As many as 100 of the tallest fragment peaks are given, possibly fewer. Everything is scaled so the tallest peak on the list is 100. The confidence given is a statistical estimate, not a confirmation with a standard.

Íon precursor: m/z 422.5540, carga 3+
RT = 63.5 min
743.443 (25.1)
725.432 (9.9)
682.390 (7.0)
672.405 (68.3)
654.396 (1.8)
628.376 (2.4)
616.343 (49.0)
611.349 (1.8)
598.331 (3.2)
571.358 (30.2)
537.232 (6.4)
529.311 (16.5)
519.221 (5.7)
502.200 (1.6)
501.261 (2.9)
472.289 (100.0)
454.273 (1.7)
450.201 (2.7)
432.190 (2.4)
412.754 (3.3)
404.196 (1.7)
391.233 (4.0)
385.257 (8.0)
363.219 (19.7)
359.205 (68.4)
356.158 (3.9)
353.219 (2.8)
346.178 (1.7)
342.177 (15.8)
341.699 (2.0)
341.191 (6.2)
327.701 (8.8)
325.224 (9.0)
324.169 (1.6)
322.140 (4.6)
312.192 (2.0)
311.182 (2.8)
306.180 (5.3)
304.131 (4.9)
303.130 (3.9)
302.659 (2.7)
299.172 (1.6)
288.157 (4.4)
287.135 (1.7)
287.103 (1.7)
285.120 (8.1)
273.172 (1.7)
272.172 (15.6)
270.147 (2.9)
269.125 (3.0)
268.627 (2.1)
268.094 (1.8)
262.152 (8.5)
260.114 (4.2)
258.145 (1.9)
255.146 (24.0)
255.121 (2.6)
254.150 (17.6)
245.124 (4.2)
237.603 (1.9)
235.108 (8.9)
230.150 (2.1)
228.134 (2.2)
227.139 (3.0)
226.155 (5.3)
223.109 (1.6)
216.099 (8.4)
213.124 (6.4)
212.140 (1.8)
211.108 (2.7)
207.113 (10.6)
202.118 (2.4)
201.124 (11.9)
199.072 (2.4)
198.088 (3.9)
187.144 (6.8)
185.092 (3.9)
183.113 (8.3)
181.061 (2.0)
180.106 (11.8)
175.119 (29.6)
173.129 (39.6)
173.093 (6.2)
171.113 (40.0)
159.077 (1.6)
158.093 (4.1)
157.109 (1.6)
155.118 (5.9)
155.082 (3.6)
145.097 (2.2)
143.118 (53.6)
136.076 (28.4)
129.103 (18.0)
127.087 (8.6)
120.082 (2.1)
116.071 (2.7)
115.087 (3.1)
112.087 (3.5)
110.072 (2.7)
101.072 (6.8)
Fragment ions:
101.072,immonium Q
112.087,immonium R-NH3
136.076,immonium Y
157.109,y1-H2O
158.093,y1-NH3
175.119,y1
180.106,y3^2
207.113,a2
228.134,y4-NH3^2
235.108,b2
245.124,y2-NH3
258.145,internal ISG
262.152,y2
269.125,internal ASQ-H2O
270.147,internal SIS-H2O
285.120,internal SQS-H2O
287.135,internal ASQ
288.157,internal SIS
303.130,internal SQS
304.131,b3-H2O
322.140,b3
341.191,y3-H2O
342.177,y3-NH3
359.205,y3
432.190,b4-H2O
450.201,b4
454.273,y4-H2O
472.289,y4
519.221,b5-H2O
529.311,y5
537.232,b5
598.331,y6-H2O
616.343,y6
Call: YASQSISGIPSR
P(correct): 99%
Monoisotopic mass: 1264.6412 Da
Error: -0.8 ppm
Explained intensity: 43%
Bonds covered: 10 of 11
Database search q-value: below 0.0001

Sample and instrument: Enzyme: trypsin. Mass spectrometer: Q Exactive HF. Fragmentation method: HCD.